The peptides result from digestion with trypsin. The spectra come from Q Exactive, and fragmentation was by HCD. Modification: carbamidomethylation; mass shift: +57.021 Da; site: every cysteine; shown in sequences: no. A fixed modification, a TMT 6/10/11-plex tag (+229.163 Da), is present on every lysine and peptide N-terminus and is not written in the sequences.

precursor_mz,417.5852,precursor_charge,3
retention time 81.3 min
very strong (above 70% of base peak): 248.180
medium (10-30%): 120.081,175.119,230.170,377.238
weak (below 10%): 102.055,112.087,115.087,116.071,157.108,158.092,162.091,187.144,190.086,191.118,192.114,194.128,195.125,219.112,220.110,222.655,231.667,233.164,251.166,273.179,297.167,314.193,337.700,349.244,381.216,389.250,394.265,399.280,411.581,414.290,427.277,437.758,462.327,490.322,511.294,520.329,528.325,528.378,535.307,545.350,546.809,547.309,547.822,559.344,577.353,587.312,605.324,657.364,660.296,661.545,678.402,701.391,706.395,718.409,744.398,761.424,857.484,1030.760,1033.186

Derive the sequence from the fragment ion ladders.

The precursor at m/z 417.5852 with charge 3+ has a neutral mass of 1249.734 Da.

y series from the C-terminal end, starting value H2O + H+ (19.018):
y1 175.119: +156.101 = R
y? 545.350: +370.231 = a gap (residues unknown)
y? 761.424: +216.074 = tentatively D + T, or E + S, order unknown
Difference between MH+ and the last y ion: 489.32 = tentatively F + L/I, after taking off the terminal +229.16, order unknown

We read the b series from the N-terminus, starting from a proton (1.007):
b1 377.238: +376.231 = F with the terminal +229.16
b2 490.322: +113.084 = L/I
b3 577.353: +87.031 = S
b4 706.395: +129.042 = E

Combined: FLSE<370.231>R. These steps give only the mass of each gap. Leu and Ile weigh the same, so both are written L.

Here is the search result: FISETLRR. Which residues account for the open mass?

370.231: TLR, 370.233 by calculation
Whole peptide: calculated 1249.735 Da, measured 1249.734.

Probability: 99%
Annotated peaks: 175.119 is y1+ | 377.238 is b1+ | 230.170 is cleaved tag | 120.081 is imm. F | 490.322 is b2+ | 273.179 is y4++ | 102.055 is imm. E | 577.353 is b3+ | 744.398 is y6-NH3+ | 112.087 is imm. R-NH3 | 528.325 is y4-NH3+ | 349.244 is a1+ | 559.344 is b3-H2O+ | 427.277 is y3-NH3+ | 706.395 is b4+ | 437.758 is y7++ | 657.364 is y5-NH3+ | 314.193 is y2-NH3+ | 158.092 is y1-NH3+ | 761.424 is y6+ | 678.402 is a4+ | 462.327 is a2+ | 857.484 is y7-NH3+ | 411.581 is precursor-H2O+++ | 157.108 is y1-H2O+ | 381.216 is y6++ | 545.350 is y4+ | 222.655 is y3++ | 337.700 is y5++